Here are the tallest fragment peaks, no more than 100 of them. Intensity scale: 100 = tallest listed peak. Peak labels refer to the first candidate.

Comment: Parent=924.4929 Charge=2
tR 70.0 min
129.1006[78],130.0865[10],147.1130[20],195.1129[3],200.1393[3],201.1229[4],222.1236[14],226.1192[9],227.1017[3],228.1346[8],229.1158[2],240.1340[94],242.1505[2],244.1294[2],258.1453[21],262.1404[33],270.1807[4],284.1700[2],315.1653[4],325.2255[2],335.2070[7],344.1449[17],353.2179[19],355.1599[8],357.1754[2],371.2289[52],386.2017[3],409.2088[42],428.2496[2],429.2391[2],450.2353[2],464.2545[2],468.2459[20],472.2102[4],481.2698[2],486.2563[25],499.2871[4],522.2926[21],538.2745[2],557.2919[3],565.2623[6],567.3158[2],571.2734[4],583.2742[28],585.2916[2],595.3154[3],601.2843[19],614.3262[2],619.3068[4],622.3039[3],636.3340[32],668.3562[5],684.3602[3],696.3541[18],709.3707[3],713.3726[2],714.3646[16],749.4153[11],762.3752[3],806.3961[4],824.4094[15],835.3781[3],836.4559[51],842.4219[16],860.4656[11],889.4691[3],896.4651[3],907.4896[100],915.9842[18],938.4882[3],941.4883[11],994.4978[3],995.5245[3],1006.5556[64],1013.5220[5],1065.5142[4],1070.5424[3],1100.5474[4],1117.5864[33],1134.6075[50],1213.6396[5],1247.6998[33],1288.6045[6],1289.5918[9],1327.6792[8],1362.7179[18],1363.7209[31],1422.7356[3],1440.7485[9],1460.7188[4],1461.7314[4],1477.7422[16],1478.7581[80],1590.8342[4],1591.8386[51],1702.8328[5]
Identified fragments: y1 +K 147.1130, y2 +D 262.1404, y3 +F 409.2088, y4 +L 522.2926, y5 +N 636.3340, y6 +L 749.4153, y7 +S 836.4559, y8 +A 907.4896, y9 +V 1006.5556, y10 +Q 1134.6075, y11 +L 1247.6998, y12 +D 1362.7179, y13 +D 1477.7422, y14 +I 1590.8342, b2 +EK 258.1453, b3 +I 371.2289, b4 +D 486.2563, b5 +D 601.2843, b6 +L 714.3646, b7 +Q 842.4219, b8 +V 941.4883, y1-H2O 129.1006, y1-NH3 130.0865, y2-H2O 244.1294, y5-NH3 619.3068, y8-H2O 889.4691, y10-NH3 1117.5864, y13-NH3 1460.7188, b2-H2O 240.1340, b3-H2O 353.2179, b4-H2O 468.2459, b5-H2O 583.2742, b6-H2O 696.3541, b7-H2O 824.4094, b13-NH3 1422.7356, precursor-NH3 2+ 915.9842, internal QV-CO 200.1393, internal SL 201.1229, internal QV 228.1346, internal LQ 242.1505, internal SLN 315.1653, internal IDD 344.1449, internal DLQ 357.1754, internal QVAS 386.2017, internal SLNL 428.2496, y13-NH3 iso1 1461.7314
Potential peptides:
  EKIDDLQVASLNLFDK (confidence 99%)
Elemental formula: C82H134N20O28; Mass error: +1.9 ppm; Cleavages seen: 14 of 15; Species: Sordaria macrospora; Precursor neutral mass: 1846.971 Da; Stretches of unproven order: E1-K2

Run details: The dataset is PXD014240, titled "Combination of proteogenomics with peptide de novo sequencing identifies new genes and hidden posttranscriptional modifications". The material is from Sordaria macrospora. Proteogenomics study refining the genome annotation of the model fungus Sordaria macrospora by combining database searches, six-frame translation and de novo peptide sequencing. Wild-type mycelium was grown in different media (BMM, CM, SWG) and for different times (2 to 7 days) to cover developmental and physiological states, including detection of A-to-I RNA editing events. Sample details: strain: R19027 (wild type); genotype: wild type; genome: PRJNA391581; material: mycelium; time: 7 days; medium: BMM liquid medium; method: trypsin digestion, pH 8. enzyme=trypsin.